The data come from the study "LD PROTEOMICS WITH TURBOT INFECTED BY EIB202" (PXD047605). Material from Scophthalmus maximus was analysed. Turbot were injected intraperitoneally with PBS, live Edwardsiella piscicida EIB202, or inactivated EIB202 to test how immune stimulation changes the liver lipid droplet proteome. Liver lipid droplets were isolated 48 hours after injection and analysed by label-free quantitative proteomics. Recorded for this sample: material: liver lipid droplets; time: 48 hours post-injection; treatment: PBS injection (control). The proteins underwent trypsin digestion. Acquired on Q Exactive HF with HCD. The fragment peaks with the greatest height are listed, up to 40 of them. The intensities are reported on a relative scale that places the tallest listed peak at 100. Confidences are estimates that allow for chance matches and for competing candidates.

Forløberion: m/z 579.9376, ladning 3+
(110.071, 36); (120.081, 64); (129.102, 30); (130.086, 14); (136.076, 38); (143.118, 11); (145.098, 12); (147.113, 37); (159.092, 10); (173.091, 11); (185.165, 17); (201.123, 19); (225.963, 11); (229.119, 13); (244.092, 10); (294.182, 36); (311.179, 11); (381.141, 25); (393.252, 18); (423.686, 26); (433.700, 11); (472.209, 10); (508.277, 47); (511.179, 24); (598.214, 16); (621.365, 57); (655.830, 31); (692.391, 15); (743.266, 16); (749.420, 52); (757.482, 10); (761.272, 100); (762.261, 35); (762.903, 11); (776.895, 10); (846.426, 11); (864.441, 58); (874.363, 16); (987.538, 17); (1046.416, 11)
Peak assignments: 110.071 immonium H; 120.081 immonium F; 129.102 y1-18; 130.086 y1-17; 136.076 immonium Y; 147.113 y1; 201.123 internal-DI-28; 229.119 internal-DI; 244.092 internal-DGA; 294.182 y2; 311.179 y5^2+; 381.141 b6^2+; 393.252 y3; 508.277 y4; 511.179 internal-HEED; 621.365 y5; 692.391 y6; 743.266 b6-18; 749.420 y7; 761.272 b6; 846.426 y8-18; 864.441 y8; 874.363 b7; 1046.416 b9
Match: YSHEEDIDGAIDVFK
Est. probability: 0.99
Modified residues: none
Precursor error: +0.9 ppm
Specificity: one end was not made by the enzyme
Order taken from the database: Y1-D6